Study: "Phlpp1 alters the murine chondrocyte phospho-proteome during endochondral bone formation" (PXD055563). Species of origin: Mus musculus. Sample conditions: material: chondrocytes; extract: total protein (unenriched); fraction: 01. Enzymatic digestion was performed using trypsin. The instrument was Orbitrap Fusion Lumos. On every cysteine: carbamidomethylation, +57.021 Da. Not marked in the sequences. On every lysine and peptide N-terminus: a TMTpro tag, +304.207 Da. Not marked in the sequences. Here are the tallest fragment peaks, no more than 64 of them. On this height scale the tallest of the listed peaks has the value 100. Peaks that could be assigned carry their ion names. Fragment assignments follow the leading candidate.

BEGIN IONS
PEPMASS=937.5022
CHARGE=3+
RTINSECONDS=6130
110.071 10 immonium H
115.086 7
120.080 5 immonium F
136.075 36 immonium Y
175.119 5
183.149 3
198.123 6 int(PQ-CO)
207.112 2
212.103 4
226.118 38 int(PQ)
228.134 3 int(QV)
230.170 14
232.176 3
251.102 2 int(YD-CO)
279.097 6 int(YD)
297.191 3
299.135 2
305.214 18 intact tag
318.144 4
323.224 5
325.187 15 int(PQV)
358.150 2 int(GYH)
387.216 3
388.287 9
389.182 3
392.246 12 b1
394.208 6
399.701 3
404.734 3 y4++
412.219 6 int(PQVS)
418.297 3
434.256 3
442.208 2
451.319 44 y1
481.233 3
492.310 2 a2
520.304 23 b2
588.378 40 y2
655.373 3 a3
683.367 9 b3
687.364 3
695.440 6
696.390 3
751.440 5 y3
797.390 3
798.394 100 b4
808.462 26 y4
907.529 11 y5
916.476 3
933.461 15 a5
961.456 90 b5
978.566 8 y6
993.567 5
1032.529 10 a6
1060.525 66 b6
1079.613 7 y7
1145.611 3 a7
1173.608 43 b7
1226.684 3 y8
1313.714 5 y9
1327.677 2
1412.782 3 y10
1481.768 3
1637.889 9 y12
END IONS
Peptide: SQYDYVLPQVSFTAVGYHK - almost certain, 99%
Elemental formula: C119[13C]14H198N26[15N]4O36
Monoisotopic mass: 2809.4936 Da
Intensity explained: 86%
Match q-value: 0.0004
Protein: BOS complex subunit NOMO1 (Nomo1, Q6GQT9)
Position in protein: 1113-1131
Measured neutral mass: 2809.485 Da